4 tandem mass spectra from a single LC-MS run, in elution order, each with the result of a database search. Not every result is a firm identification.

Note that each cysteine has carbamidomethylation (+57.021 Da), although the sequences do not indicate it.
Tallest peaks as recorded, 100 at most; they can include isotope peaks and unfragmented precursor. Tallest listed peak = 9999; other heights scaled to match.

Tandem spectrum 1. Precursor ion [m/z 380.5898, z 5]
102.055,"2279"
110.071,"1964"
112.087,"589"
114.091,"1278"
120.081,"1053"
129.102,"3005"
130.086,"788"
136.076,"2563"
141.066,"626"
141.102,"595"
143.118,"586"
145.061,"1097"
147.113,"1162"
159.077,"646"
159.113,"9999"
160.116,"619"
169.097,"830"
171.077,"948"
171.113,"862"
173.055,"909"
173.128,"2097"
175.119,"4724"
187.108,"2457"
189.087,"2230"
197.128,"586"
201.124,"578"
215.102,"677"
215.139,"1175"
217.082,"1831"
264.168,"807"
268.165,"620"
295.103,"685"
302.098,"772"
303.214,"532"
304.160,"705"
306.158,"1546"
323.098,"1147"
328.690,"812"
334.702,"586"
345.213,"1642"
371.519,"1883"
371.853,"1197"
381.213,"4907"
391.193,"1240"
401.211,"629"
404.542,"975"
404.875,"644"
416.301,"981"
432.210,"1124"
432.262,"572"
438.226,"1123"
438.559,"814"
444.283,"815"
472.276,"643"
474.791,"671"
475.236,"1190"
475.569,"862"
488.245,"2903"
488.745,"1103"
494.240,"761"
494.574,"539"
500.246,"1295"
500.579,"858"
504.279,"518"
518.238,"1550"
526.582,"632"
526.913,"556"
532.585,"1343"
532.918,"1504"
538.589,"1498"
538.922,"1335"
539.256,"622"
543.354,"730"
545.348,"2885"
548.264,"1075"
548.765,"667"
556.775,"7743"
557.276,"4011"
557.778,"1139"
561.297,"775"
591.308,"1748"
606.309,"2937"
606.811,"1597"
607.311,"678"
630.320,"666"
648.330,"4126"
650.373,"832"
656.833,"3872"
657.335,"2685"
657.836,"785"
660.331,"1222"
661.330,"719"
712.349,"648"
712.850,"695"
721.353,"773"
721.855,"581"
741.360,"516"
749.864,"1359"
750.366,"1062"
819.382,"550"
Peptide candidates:
1) VSVN(deam)GETVHREEEKER	probable
Annotated peaks: a2 159.113, y8++ 556.775, y1 175.119, y8++ iso1 557.276, y10++ 656.833, y9++ 606.309, y7++ 488.245, y10++ iso1 657.335, b2 187.108, imm E 102.055, int TV-CO 173.128, imm H 110.071, y8+++ 371.519, y9++ iso1 606.811, y13+++ 538.589, y12++ 749.864, y13+++ iso1 538.922, y12+++ 500.246, y8+++ iso1 371.853, y8++ iso2 557.778, y10+++ 438.226, y7++ iso1 488.745, int N(deam)G-CO 145.061, y8-NH3++ 548.264, y12++ iso1 750.366, y9+++ 404.542, int N(deam)G 173.055, y12+++ iso1 500.579, b2-H2O 169.097, y10+++ iso1 438.559, y10++ iso2 657.836, y4 561.297, y11++ 721.353, int N(deam)GE 302.098, y2 304.160, y11-H2O++ iso1 712.850, y9++ iso2 607.311, int VN(deam) 215.102, y8-NH3++ iso1 548.765, y11-H2O++ 712.349, y9+++ iso1 404.875, y13+++ iso2 539.256, b3-H2O 268.165, a2 iso1 160.116, imm R-NH3 112.087, y11++ iso1 721.855, int TV 201.124, y6 819.382

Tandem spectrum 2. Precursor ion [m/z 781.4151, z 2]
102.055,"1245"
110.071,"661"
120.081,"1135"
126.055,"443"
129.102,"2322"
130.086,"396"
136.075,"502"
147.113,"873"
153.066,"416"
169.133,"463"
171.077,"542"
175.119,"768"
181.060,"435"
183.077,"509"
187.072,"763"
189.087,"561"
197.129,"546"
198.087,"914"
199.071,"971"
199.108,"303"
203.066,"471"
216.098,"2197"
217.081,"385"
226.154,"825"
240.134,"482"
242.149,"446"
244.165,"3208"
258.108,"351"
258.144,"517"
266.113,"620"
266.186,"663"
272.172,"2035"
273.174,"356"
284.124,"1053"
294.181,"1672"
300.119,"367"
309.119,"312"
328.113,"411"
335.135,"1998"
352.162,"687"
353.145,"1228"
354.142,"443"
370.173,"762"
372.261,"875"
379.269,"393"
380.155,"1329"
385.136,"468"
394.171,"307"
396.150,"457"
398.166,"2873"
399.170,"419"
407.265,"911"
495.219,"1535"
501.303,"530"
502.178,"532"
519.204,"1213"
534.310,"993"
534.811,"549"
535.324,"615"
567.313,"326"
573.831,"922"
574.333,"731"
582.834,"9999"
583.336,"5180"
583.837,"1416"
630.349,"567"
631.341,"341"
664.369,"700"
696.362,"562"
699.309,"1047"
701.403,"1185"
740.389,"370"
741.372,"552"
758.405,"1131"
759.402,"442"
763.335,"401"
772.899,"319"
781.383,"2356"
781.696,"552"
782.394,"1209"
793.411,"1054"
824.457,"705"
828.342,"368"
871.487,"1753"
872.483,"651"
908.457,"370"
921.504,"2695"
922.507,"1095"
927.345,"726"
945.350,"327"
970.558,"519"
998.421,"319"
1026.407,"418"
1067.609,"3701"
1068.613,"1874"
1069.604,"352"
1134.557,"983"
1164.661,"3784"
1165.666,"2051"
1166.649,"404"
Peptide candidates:
1) EAT(-h2o)NPPVIQEEKPK	likely
2) E(-h2o)ATNPPVIQEEKPK	unlikely
The peaks do not settle the modification site.
Annotated peaks (best match): y10++ 582.834, y10++ iso1 583.336, y10 1164.661, y9 1067.609, y2 244.165, b4 398.166, y1-H2O 129.102, y10 iso1 1165.666, y9 iso1 1068.613, y7 871.487, int PPV 294.181, b5 495.219, y10++ iso2 583.837, b4-H2O 380.155, a1 102.055, y6 758.405, b3 284.124, y9++ 534.310, y10-H2O++ 573.831, int T(-h2o)N 198.087, int PPVI 407.265, y3 372.261, y1 147.113, y2-H2O 226.154, a4 370.173, y10-H2O++ iso1 574.333, int PPVIQE 664.369, y7 iso1 872.483, b3-H2O 266.113, int PPVIQ 535.324, y5 630.349, y6-NH3 741.372, y9++ iso1 534.811, int PV 197.129, y4 501.303, y8 970.558, int EK 258.144, b2-H2O 183.077, int EK-H2O 240.134, int PV-CO 169.133, int IQ 242.149, y6 iso1 759.402, b4 iso1 399.170, y1-NH3 130.086, y6-H2O 740.389, int QE 258.108, y11-NH3++ 631.341, int PVIQE 567.313, precursor-NH3++ 772.899

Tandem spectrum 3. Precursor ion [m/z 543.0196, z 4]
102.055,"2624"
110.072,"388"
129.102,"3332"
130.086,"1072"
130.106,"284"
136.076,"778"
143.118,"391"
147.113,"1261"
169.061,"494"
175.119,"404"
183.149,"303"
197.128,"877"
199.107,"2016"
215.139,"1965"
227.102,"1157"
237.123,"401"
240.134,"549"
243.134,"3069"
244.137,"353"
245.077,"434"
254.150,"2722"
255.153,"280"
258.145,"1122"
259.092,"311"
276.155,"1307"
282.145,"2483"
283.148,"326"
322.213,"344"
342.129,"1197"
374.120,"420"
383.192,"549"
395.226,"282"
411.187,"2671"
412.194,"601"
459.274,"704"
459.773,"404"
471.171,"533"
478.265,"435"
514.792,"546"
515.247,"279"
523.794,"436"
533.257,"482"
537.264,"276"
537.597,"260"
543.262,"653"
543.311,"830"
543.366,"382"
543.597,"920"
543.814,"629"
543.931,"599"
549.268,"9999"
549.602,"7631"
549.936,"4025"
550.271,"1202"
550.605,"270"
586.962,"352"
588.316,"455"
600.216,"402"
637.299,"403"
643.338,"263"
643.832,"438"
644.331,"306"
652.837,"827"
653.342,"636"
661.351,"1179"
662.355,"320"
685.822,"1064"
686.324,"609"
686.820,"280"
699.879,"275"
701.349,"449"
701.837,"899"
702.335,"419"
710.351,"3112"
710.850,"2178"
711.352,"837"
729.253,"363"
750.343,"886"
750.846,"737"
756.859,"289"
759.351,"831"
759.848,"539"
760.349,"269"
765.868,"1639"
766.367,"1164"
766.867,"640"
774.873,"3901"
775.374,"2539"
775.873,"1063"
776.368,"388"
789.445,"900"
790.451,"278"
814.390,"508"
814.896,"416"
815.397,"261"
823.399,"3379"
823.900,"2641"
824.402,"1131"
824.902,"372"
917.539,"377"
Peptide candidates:
1) KKAALMFANAEEEFFYEK at M+3	likely
Annotated peaks: b2++ 129.102, imm E 102.055, b6+++ 215.139, y2 276.155, y1 147.113, y2-H2O 258.145, y1-NH3 130.086, b12++ 652.837, imm Y 136.076, b12++ iso1 653.342, b10-H2O++ 514.792, b11++ 588.316, b12-H2O++ 643.832, b10++ 523.794, b12-H2O++ iso1 644.331

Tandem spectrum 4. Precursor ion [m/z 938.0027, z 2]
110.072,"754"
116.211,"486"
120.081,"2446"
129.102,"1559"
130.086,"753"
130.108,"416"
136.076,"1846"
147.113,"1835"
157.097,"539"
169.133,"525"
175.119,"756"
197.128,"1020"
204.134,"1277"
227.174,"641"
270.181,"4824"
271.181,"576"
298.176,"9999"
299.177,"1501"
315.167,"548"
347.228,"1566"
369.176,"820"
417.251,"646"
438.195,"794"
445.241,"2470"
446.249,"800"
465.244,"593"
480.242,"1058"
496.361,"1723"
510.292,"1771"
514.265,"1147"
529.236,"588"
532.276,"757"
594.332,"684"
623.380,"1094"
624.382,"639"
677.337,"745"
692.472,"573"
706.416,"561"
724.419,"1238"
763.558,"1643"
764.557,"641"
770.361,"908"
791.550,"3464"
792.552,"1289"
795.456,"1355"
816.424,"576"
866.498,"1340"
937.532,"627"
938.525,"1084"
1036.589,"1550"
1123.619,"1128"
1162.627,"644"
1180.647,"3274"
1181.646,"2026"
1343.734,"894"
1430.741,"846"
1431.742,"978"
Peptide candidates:
1) (fo)-IGVFSYGSGLAATLYSLK	probable
Annotated peaks: b3 298.176, a3 270.181, y12 1180.647, b4 445.241, imm F 120.081, y12 iso1 1181.646, imm Y 136.076, y1 147.113, y4 510.292, y3 347.228, y1-H2O 129.102, y10 1036.589, b3 iso1 299.177, y7 795.456, y8 866.498, y6 724.419, b5-H2O 514.265, y11 1123.619, y5 623.380, y14 iso1 1431.742, y13 1343.734, y14 1430.741, b4 iso1 446.249, b5 532.276, y1-NH3 130.086, b6-H2O 677.337, a4 417.251, y12-H2O 1162.627, y5 iso1 624.382, y6-H2O 706.416, int GSGL 315.167, int GV 157.097, y1-H2O iso1 130.108

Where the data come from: The sample is from Homo sapiens. Sample conditions: strain: VCaP; material: prostate cancer cell line. The protease here was trypsin. How were the spectra acquired? On Q Exactive Plus, using HCD.